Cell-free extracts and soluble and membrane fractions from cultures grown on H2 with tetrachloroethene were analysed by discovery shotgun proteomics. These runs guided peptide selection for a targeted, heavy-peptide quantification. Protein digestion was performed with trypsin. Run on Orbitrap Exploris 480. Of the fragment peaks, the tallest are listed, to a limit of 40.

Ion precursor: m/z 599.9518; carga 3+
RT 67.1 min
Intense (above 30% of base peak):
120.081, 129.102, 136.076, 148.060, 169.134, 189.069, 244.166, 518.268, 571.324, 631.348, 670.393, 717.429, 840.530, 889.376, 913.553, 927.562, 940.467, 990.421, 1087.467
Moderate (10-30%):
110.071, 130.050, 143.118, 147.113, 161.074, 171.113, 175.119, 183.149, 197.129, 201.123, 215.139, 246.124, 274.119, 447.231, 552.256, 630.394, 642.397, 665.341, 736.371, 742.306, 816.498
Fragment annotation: 175.119 (y1 +R), 447.231 (y4 +SQG), 518.268 (y5 +A), 631.348 (y6 +L), 201.123 (b2 +LS), 136.076 (Y immonium)
Assignment: LSDEDMAYEILASQGR [probable]
Monoisotopic mass: 1796.8251 Da; Explained intensity: 16%; Backbone bonds with an ion: 5 of 15; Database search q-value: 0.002